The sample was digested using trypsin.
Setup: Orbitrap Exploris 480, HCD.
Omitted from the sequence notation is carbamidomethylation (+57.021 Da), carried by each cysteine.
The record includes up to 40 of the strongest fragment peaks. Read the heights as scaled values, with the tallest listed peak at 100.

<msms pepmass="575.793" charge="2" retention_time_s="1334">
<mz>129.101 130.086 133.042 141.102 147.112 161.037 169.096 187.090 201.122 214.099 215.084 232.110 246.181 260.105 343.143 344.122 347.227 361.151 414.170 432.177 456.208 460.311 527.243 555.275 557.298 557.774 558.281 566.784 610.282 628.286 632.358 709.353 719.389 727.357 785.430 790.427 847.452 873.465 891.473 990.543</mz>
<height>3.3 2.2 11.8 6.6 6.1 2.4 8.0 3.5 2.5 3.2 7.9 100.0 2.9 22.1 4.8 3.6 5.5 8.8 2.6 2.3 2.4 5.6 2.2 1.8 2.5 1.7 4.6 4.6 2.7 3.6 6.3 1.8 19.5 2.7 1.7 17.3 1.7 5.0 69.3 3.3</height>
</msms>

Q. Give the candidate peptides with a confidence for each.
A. CVTASGDLTVK, probability 0.99

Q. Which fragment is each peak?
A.
147.112,y1+
246.181,y2+
347.227,y3+
460.311,y4+
632.358,y6+
719.389,y7+
790.427,y8+
891.473,y9+
990.543,y10+
260.105,b2+
361.151,b3+
129.101,y1-H2O+
130.086,y1-NH3+
873.465,y9-H2O+
343.143,b3-H2O+
133.042,a1+
232.110,a2+
566.784,prec-H2O++
201.122,internal VT

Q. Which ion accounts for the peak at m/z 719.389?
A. The ion y7+ accounts for m/z 719.389: the last 7 residues (SGDLTVK), charge 1+.